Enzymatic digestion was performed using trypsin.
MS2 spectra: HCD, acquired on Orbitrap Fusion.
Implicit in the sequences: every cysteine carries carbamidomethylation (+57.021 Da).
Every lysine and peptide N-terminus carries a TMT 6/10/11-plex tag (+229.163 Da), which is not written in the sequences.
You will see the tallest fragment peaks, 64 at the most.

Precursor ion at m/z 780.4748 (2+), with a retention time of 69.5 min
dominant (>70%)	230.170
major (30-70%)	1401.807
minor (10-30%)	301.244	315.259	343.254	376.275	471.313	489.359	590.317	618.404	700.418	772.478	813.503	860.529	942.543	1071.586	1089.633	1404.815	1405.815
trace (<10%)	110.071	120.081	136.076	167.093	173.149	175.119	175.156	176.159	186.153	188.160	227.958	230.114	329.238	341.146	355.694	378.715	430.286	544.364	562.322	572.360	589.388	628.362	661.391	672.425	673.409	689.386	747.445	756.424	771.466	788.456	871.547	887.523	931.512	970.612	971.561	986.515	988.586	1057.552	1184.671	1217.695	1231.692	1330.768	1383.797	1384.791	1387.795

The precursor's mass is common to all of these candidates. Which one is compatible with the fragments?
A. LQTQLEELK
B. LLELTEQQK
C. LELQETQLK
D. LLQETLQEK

A; LQTQLEELK.

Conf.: very high
Peak labels:
376.28 → y1
489.36 → y2
618.40 → y3
747.45 → y4
860.53 → y5
988.59 → y6
1089.63 → y7
1217.70 → y8
343.25 → b1
471.31 → b2
572.36 → b3
700.42 → b4
813.50 → b5
942.54 → b6
1071.59 → b7
1184.67 → b8
971.56 → y6-NH3
315.26 → a1
544.36 → a3
672.43 → a4
771.47 → precursor-H2O++
230.17 → tag ion